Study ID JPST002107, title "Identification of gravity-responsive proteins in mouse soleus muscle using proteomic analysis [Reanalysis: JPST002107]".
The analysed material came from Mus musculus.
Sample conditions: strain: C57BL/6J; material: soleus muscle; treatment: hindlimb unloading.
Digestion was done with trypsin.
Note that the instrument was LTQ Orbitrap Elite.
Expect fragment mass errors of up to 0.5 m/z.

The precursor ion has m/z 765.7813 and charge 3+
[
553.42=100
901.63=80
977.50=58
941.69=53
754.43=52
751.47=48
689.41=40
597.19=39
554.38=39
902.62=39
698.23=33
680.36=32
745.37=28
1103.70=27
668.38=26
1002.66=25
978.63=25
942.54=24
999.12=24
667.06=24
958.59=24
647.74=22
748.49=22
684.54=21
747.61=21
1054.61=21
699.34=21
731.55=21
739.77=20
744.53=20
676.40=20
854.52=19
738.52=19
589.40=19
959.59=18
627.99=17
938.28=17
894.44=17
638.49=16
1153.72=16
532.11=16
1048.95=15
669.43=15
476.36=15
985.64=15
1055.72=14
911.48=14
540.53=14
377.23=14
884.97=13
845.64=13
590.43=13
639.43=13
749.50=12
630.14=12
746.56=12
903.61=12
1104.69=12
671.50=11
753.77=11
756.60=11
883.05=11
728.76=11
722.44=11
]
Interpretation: LSVDLRPLK[+57.0215]ITTPLTDQTVK 65%; else [+57.0215]-LSVDLRPLKITTPLTDQTVK 5%
Positional isomers that this scan does not fully resolve.
Labelled peaks (top candidate): {"901.63": "y8", "1002.66": "y9", "1103.70": "y10", "884.97": "y15^2+", "684.54": "b6", "894.44": "b8", "540.53": "b9^2+", "597.19": "b10^2+", "647.74": "b11^2+", "698.23": "b12^2+", "911.48": "b16^2+", "985.64": "y9-NH3", "902.62": "y8 iso1", "1104.69": "y10 iso1"}